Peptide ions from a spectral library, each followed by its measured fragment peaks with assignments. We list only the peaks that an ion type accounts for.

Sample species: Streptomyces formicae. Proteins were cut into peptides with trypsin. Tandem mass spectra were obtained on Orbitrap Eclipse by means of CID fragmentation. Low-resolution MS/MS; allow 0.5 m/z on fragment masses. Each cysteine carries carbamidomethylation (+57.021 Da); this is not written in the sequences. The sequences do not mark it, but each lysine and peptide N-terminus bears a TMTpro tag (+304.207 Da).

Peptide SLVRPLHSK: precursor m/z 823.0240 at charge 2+
m=451.3;h=172 [y1]
m=538.4;h=357 [y2]
m=627.6;h=105 [y8++]
m=675.4;h=207 [y3]
m=760.5;h=422 [b4]
m=788.3;h=98 [y4]
m=814.0;h=999 [precursor-H2O++]
m=885.5;h=457 [y5]
m=970.7;h=218 [b6]
m=971.5;h=80 [b6 iso1]
m=1041.7;h=137 [y6]
m=1107.7;h=440 [b7]
m=1140.7;h=154 [y7]
m=1194.7;h=109 [b8]
m=1253.8;h=83 [y8]
Conf.: 99%